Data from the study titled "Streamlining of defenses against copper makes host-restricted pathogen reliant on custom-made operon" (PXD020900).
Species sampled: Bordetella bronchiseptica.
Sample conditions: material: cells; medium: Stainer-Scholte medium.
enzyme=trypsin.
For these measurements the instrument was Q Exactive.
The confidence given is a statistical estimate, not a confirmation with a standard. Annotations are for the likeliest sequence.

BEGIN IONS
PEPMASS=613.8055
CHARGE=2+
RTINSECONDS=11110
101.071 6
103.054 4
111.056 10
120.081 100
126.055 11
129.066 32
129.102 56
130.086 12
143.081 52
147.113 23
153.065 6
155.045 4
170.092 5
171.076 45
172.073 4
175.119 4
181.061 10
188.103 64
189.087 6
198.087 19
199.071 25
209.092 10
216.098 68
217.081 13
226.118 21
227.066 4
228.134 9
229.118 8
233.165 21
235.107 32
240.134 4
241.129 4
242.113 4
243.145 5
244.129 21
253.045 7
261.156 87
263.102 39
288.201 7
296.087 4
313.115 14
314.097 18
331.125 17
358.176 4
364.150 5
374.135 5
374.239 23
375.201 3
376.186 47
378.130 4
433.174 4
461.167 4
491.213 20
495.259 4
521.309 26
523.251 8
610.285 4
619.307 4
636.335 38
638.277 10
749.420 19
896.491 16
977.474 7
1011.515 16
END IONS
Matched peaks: 120.081 imm. F, 261.156 y2, 216.098 b2, 188.103 a2, 129.102 y1-H2O, 376.186 int(DFI), 263.102 int(DF), 636.335 y5, 235.107 int(DF-CO), 521.309 y4, 199.071 b2-NH3, 374.239 y3, 147.113 y1, 244.129 y2-NH3, 491.213 int(DFID), 749.420 y6, 198.087 b2-H2O, 314.097 b3-NH3, 331.125 b3, 1011.515 y8, 896.491 y7, 313.115 b3-H2O, 217.081 int(TD), 130.086 y1-NH3, 228.134 int(IN), 229.118 int(ID), 523.251 int(FIDF), 189.087 int(TD-CO), 243.145 y2-H2O, 364.150 int(TDF), 619.307 y5-NH3, 461.167 b4-NH3, 375.201 int(FIN)
Possible sequences:
1. NTDFIDFINK (confidence 99%)
Formula: C56H83N13O18 | Share of listed intensity explained: 73% | Cleavages seen: 8 of 9 | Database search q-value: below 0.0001 | From protein: Elongation factor Ts (tsf, Q7WJ93) | Residues: 88-97 | Protein's organism: Bordetella bronchiseptica | Observed mass: 1225.596 Da | Order not fixed by the main ion series: N1-T2